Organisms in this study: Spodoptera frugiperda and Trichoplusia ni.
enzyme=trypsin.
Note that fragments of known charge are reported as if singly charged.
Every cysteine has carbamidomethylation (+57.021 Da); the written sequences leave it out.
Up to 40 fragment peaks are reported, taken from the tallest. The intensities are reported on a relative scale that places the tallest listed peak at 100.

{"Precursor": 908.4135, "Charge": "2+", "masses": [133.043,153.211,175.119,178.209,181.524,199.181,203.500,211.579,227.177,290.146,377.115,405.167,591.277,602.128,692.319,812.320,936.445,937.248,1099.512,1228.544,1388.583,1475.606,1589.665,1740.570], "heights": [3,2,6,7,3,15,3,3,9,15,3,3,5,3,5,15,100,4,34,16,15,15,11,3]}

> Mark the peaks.
* 175.119 = y1
* 290.146 = y2
* 405.167 = y3
* 591.277 = y5
* 692.319 = y6
* 936.445 = y8
* 1099.512 = y9
* 1228.544 = y10
* 1388.583 = y11
* 1475.606 = y12
* 1589.665 = y13
* 227.177 = b2
* 199.181 = a2
* 377.115 = internal-SCE
* 133.043 = immonium C(cam)

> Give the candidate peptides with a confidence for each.
ILNSCEYPFTSVDDR
Confidence: 0.99